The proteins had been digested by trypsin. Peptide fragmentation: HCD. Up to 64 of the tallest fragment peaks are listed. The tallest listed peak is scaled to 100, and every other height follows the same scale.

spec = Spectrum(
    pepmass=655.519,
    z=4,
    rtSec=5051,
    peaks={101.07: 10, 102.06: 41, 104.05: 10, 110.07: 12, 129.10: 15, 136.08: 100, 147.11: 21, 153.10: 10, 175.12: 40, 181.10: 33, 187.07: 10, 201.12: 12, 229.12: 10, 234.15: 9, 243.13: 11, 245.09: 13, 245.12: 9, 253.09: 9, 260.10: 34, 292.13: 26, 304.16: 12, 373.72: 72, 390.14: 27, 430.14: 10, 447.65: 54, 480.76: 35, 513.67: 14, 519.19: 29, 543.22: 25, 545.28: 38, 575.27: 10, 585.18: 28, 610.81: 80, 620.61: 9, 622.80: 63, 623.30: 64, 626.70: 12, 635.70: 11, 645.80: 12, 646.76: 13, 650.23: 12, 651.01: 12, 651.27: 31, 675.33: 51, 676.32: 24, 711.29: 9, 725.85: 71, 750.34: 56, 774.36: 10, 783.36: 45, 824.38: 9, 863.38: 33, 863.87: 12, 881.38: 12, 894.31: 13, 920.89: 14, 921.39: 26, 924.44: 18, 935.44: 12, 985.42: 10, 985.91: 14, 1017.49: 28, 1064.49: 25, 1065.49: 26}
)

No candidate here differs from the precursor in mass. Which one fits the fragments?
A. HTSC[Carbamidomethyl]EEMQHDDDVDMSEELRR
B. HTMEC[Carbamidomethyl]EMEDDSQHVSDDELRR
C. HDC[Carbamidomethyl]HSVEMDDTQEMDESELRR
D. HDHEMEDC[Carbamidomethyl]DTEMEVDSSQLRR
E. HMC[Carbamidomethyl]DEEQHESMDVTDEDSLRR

Answer: D (HDHEMEDC[Carbamidomethyl]DTEMEVDSSQLRR). Per candidate, the matched b and y ions number 1 for A, 1 for B, 2 for C, 20 for D and 1 for E.

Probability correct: 99%
Ions assigned: {"101.07": "immonium Q", "102.06": "immonium E", "104.05": "immonium M", "110.07": "immonium H", "175.12": "y1", "201.12": "int. EV-CO", "229.12": "int. EV", "253.09": "b2", "260.10": "b4++", "373.72": "y6++", "390.14": "b6++", "447.65": "b7++", "480.76": "y8++", "519.19": "b4", "545.28": "y9++", "585.18": "b9++", "610.81": "y10++", "626.70": "b10-H2O++", "635.70": "b10++", "650.23": "b5", "651.01": "p-H2O++++", "675.33": "y11++", "725.85": "y12++", "774.36": "y13-H2O++", "783.36": "y13++", "863.38": "y14++", "894.31": "b7", "920.89": "y15++", "921.39": "y15++ M+1", "985.42": "y16++", "985.91": "y16++ M+1"}